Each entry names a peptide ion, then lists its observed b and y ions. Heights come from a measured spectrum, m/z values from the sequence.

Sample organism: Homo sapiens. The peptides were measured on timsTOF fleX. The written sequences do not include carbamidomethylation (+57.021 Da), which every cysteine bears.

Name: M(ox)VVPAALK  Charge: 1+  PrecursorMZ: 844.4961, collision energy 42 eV
(346.180 48) (b3),
(499.324 100) (y5),
(514.269 40) (b5),
(585.307 62) (b6),
(598.392 74) (y6),
(698.391 38) (b7)

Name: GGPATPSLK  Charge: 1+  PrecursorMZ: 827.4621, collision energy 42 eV
(283.140 76) (b4),
(384.188 60) (b5),
(444.282 81) (y4),
(545.329 56) (y5),
(681.357 100) (b8),
(713.419 77) (y7),
(770.441 47) (y8)

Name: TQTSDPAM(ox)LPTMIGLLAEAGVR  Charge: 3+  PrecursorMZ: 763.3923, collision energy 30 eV
(331.161 85) (b3),
(402.246 47) (y4),
(531.289 84) (y5),
(565.324 53) (y11++),
(602.326 74) (y6),
(701.310 65) (b7),
(715.410 57) (y7),
(828.494 46) (y8),
(848.345 100) (b8),
(885.515 65) (y9),
(961.430 37) (b9),
(998.599 24) (y10),
(1230.688 8) (y12)

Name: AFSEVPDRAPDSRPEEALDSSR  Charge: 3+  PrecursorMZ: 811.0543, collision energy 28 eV
(534.256 42) (b5),
(623.805 100) (y11++),
(746.336 45) (b7),
(777.374 66) (y7),
(843.414 34) (y15++),
(1003.469 22) (y9),
(1185.553 13) (b11)

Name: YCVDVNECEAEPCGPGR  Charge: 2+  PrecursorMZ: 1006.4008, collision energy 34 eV
(637.265 100) (b5),
(643.298 90) (y6),
(772.341 40) (y7),
(843.378 77) (y8),
(880.351 42) (b7)

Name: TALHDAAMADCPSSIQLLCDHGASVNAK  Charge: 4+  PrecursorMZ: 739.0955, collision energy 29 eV
(499.224 83) (b10++),
(579.239 100) (b11++),
(586.280 58) (y11++),
(680.336 52) (b7),
(706.851 10) (y13++),
(763.393 81) (y14++),
(806.909 52) (y15++),
(811.377 31) (b8),
(850.425 34) (y16++),
(882.414 44) (b9),
(898.952 86) (y17++),
(978.967 29) (y18++),
(997.441 39) (b10),
(1071.999 35) (y20++),
(1157.471 41) (b11)

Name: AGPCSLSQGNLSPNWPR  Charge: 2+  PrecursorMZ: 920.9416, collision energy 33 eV
(458.251 11) (y3),
(586.265 85) (b6),
(669.347 78) (y5),
(756.379 100) (y6),
(801.356 47) (b8),
(858.377 31) (b9),
(972.420 45) (b10),
(1040.527 11) (y9),
(1172.536 24) (b12),
(1455.734 61) (y13)

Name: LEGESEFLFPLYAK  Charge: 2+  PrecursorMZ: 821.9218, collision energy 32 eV
(218.150 18) (y2),
(243.134 44) (b2),
(429.198 44) (b4),
(494.297 55) (y4),
(516.230 44) (b5),
(591.350 87) (y5),
(645.273 100) (b6),
(738.419 66) (y6),
(792.341 80) (b7),
(851.503 75) (y7),
(905.425 37) (b8),
(998.571 42) (y8),
(1052.494 45) (b9),
(1214.646 32) (y10),
(1262.630 33) (b11),
(1400.710 34) (y12)